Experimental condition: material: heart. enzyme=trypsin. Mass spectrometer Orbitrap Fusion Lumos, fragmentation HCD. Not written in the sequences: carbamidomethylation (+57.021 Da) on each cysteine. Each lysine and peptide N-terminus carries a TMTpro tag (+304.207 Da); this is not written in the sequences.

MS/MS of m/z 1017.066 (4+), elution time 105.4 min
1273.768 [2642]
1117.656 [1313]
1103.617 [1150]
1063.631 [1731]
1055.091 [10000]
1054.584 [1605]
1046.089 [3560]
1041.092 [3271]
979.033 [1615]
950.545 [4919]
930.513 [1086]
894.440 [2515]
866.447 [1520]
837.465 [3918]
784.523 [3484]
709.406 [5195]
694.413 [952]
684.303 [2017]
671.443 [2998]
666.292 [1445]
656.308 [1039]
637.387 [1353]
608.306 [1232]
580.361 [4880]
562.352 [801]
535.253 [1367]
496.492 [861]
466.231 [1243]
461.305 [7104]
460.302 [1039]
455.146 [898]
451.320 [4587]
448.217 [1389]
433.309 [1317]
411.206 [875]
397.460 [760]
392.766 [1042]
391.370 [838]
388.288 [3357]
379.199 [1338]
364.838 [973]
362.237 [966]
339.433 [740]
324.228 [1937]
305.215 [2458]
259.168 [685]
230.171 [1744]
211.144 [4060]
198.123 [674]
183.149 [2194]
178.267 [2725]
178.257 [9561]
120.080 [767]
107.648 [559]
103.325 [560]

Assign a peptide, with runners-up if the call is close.
#1 GVPIIFADELDDSKPPPSSSMPLILQEEK, high

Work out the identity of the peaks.
1055.09	b14^2
461.31	b2
709.41	y3
950.55	y5
580.36	y2
451.32	y1
211.14	int. PI
837.47	y4
1046.09	b14-H2O^2
784.52	b5
671.44	b4
1273.77	y8
305.22	whole tag
183.15	int. PI-CO
324.23	int. PII
1063.63	y6
979.03	y15^2
637.39	y8^2
379.20	int. PPPS
433.31	a2
1117.66	b8
466.23	int. PPPSS
1103.62	b15^2
930.51	y14^2
362.24	b1
694.41	int. PLILQE
562.35	y2-H2O
120.08	imm(F)